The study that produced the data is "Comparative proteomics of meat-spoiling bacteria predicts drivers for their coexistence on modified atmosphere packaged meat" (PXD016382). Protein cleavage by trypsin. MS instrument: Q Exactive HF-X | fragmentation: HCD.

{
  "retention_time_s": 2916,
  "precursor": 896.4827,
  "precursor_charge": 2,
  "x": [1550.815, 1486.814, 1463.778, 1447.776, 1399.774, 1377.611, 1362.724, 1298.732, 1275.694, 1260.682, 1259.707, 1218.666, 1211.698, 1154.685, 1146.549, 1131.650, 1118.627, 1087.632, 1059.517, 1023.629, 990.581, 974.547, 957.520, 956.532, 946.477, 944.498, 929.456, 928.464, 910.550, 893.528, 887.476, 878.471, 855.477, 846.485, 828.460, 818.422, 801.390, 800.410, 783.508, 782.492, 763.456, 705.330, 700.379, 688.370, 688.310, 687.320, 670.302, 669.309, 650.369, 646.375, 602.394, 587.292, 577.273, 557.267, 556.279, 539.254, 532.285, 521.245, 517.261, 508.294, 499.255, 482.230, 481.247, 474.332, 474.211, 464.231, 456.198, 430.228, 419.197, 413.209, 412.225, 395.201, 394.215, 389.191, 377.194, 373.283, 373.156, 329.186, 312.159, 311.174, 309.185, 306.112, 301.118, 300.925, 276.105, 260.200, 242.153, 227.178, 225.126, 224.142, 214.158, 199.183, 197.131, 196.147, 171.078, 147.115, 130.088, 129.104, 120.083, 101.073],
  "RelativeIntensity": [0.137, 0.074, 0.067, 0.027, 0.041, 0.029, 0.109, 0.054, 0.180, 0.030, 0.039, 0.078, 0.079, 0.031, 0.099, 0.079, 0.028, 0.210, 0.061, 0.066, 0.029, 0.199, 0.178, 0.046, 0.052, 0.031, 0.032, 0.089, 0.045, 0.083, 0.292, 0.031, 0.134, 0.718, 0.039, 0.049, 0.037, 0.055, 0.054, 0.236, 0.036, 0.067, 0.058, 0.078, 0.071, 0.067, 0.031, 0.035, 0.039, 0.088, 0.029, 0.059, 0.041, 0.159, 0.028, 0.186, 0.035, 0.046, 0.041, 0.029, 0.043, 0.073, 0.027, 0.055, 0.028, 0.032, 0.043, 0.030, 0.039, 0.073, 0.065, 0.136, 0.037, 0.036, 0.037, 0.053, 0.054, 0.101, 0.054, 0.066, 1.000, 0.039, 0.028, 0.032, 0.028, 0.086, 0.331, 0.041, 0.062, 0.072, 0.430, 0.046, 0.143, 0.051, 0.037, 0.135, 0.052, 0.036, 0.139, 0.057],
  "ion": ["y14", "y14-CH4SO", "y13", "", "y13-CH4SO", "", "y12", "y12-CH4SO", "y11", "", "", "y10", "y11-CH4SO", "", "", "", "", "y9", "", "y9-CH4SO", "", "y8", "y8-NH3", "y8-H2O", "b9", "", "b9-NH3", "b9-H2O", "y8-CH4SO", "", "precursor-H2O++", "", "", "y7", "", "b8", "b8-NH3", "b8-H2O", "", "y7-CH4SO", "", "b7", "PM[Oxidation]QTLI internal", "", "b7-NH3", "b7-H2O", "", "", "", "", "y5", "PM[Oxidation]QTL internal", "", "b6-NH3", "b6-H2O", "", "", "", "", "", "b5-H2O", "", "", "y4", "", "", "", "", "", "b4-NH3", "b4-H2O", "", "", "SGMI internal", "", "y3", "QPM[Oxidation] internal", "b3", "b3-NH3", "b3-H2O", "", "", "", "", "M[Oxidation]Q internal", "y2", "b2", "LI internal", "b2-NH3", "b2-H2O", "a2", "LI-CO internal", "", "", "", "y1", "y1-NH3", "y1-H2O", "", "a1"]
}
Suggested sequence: QLSTSGMIQPM[Oxidation]QTLIK
Confidence: 99%
Other candidates: none
Mods: oxidation on M11 | Chemical formula: C76H134N20O25S2 | Theoretical neutral mass: 1790.9270 Da | Share of listed intensity explained: 62% | Bond coverage: 13 of 15 | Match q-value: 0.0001 | Precursor neutral mass: 1790.951 Da